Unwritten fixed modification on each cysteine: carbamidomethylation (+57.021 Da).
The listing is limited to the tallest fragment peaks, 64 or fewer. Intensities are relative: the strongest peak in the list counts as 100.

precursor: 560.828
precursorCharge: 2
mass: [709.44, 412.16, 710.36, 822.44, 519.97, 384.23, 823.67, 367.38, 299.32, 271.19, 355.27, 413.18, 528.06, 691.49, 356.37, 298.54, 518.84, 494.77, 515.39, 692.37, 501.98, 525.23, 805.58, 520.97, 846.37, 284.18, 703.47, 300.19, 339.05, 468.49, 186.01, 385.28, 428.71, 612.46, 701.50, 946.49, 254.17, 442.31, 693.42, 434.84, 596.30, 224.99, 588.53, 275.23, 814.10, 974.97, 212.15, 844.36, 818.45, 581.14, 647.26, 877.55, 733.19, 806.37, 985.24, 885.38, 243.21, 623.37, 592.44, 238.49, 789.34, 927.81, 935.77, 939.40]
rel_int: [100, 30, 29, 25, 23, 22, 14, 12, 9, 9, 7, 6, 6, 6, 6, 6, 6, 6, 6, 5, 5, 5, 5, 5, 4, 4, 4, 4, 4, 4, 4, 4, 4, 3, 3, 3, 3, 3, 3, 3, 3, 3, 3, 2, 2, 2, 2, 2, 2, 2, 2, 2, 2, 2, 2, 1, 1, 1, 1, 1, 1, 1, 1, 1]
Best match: GGAILPTVHQK
P(correct): 99%
Formula: C50H85N15O14 | Backbone bonds with an ion: 4 of 10 | Neutral mass: 1119.641 Da | Residues the ladder does not order: G1-A3, P6-H9, Q10-K11
Fragment matches: 275.23 y2; 709.44 y6; 822.44 y7; 186.01 b3; 299.32 b4; 846.37 b9; 271.19 a4; 384.23 a5; 946.49 a10; 412.16 y3 or b5; 710.36 y6+i

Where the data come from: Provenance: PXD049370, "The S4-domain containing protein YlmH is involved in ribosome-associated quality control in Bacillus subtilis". Organism of origin: Bacillus subtilis subsp. subtilis str. 168. Sample details: strain: 168; material: cells; medium: LB; extract: anti-FLAG affinity pull-down, in-gel tryptic digest. Enzymatic digestion was performed using trypsin. Data acquired on Q Exactive Plus. The fragment scans are low resolution (about ±0.5 m/z).